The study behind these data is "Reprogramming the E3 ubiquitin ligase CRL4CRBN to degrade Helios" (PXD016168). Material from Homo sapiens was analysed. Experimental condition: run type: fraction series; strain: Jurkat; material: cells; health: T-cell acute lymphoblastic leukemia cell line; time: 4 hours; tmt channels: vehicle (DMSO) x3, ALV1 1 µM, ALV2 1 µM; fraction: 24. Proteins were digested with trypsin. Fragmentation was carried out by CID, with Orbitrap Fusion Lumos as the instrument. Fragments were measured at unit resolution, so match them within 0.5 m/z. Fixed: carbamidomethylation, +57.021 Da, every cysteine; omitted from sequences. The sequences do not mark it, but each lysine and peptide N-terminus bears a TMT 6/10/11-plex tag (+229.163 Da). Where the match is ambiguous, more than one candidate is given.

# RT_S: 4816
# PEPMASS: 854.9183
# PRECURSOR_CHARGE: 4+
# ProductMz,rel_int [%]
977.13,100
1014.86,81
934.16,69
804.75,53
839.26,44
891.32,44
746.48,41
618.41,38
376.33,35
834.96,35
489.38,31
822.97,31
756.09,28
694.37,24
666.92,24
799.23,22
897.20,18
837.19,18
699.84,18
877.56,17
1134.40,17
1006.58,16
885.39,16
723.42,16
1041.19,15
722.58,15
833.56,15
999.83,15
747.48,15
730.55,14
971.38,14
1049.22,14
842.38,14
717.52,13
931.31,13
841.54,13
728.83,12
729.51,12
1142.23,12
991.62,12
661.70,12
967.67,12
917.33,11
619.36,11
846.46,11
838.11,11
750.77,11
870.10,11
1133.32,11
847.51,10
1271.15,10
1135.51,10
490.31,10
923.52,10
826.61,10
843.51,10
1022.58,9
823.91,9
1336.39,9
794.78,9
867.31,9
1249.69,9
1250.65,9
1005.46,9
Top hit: VM(ox)ETSAQSSGDHQEQHVSVQEMQELK
Estimated probability: 98%
Modified residues: oxidation on M2 | Molecular formula: C135[13C]8H232N38[15N]2O52S2 | Theoretical neutral mass: 3415.6390 Da | Precursor error: +1.5 ppm | Protein's organism: Homo sapiens | Observed mass: 3415.644 Da
Explained peaks:
- y1, 376.33
- y2, 489.38
- y3, 618.41
- y4, 746.48
- y5, 877.56
- y6, 1006.58
- b17++, 1049.22
- b19++, 1142.23
- b20+++, 804.75
- b22++, 1336.39
- b22+++, 891.32
- b23+++, 934.16
- b24+++, 977.13
- b25+++, 1014.86
- b6-H2O, 846.46
- y2 iso1, 490.31
- y3 iso1, 619.36
- y4 iso1, 747.48